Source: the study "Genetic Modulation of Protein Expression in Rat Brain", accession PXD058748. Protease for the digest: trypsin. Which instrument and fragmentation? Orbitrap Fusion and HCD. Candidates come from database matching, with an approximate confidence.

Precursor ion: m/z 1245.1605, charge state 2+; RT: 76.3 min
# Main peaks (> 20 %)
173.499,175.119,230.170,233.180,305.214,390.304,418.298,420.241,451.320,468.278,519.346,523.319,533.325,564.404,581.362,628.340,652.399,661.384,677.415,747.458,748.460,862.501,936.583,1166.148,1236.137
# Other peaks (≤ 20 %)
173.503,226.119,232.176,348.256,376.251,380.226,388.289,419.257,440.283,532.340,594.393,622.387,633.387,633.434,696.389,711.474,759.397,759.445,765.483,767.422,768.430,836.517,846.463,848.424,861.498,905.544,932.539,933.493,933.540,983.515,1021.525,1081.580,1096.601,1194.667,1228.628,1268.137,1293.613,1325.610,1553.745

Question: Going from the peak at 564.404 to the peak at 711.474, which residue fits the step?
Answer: The gap amounts to 147.070; the matching residue is phenylalanine (F) at residue mass 147.068.

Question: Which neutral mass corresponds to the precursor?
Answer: By the relation M = (m/z − 1.00728) × 2, M is 2488.306 Da.

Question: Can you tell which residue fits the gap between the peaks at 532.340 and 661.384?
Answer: The step is 129.044; glutamate (E) has residue mass 129.043 and matches it.

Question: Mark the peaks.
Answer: 451.32 is y1, 564.40 is y2, 711.47 is y3, 936.58 is y5, 419.26 is b2, 532.34 is b3, 661.38 is b4, 846.46 is b6, 933.49 is b7, 1553.75 is b13, 633.39 is a4, 305.21 is tag ion

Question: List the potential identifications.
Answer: [+304.2071]-GGLEGQSSVSMTDPQFLK[+304.2071] [firm]

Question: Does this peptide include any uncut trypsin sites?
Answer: No missed cleavages.

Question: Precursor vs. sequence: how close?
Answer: Calculated m/z 1245.1637 implies an error of -2.6 ppm.

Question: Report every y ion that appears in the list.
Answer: y1, y2, y3 and y5.

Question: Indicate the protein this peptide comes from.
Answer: Leucine-rich repeat-containing protein 7 (Lrrc7, P70587), residues 1150 to 1167 (shared; other genes: 4).